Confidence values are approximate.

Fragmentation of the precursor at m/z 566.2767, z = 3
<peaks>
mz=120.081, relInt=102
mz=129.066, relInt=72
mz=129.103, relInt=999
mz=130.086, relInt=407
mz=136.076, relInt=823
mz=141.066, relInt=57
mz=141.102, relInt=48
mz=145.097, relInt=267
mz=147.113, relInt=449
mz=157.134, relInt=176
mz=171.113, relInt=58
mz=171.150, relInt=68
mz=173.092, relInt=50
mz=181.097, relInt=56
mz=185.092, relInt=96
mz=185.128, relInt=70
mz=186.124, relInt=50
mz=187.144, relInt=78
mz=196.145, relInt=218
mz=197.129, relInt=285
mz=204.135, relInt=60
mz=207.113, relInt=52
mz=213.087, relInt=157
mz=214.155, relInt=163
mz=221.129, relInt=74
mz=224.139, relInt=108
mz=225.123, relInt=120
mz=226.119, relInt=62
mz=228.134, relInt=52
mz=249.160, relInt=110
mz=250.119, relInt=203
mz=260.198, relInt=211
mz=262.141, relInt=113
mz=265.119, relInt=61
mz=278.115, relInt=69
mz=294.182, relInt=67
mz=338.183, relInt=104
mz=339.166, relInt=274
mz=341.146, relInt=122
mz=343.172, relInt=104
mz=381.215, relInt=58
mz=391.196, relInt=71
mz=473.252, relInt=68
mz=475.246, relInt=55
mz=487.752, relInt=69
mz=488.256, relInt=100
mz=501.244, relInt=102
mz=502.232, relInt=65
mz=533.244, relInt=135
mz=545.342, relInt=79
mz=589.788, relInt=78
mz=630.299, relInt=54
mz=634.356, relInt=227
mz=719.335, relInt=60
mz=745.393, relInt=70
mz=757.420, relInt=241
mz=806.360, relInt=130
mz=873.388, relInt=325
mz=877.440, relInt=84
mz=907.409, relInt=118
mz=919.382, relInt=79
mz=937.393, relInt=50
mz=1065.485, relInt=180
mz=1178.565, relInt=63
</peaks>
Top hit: QLNYLGTTSGRDEDK
Match confidence: secure
Other possibilities: -
PTMs: none | Monoisotopic mass: 1695.8064 Da | Measured neutral mass: 1695.808 Da
Ion assignments:
ion	m/z
y1-H2O	129.103
y1-NH3	130.086
imm. Y	136.076
y1	147.113
a2	214.155
b2-H2O	224.139
b2-NH3	225.123
y2	262.141
b3-H2O	338.183
b3-NH3	339.166
internal-LNY	391.196
b4-H2O	501.244
b4-NH3	502.232
y10++	533.244
y11++	589.788
y6	719.335
y7	806.360
y8	907.409
y10	1065.485
y11	1178.565

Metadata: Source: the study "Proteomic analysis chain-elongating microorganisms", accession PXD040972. Experimental condition: organism: Clostridium kluyveri-dominated enrichment culture; material: cell pellet; medium: mineral medium. Proteolysis: trypsin. Spectra were recorded on Q Exactive using HCD fragmentation.